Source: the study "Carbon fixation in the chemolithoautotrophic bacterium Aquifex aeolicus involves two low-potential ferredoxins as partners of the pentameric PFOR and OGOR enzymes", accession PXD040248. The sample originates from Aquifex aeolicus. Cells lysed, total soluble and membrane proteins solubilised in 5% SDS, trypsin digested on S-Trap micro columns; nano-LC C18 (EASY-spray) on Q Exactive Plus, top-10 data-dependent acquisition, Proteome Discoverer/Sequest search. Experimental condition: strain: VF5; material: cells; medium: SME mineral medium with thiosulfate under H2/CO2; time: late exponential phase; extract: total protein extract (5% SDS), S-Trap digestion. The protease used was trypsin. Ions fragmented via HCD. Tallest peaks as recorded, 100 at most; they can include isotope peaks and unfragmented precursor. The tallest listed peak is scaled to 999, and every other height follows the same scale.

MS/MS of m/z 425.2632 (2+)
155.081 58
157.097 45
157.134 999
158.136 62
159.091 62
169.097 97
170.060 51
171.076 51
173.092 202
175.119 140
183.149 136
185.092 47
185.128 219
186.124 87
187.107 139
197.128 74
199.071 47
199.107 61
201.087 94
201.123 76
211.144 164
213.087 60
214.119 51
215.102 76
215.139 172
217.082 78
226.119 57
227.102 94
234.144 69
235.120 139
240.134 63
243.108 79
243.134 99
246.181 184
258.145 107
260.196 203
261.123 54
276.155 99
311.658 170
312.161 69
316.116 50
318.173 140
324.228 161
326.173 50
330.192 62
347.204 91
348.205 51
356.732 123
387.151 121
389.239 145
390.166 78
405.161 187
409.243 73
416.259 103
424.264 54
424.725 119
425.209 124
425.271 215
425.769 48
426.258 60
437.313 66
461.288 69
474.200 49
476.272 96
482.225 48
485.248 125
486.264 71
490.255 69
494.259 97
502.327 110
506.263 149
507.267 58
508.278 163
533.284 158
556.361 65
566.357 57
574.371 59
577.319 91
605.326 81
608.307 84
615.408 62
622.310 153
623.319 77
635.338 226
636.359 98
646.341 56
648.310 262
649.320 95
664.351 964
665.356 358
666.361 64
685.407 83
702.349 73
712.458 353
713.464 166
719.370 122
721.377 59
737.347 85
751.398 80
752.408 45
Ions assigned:
ion	m/z
b2	235.12
y2-H2O	258.15
y2	276.16
b3-H2O	330.19
y6++	356.73
y3	389.24
prec-H2O++	416.26
b4	461.29
y4	502.33
b5-H2O	556.36
b5	574.37
y5	615.41
b6-H2O	685.41
y6	712.46
y6 isotope	713.46
Proposed sequence: HPIILEK, high
Molecular formula: C40H68N10O10
Mass error: -0.2 ppm
Intensity explained: 14%
Backbone bonds with an ion: 5 of 6
Protein match: Elongation factor G (fusA, O66428)
Location: 397-403
Species: Aquifex aeolicus
Precursor neutral mass: 848.512 Da
Order not shown by the fragments: E6-K7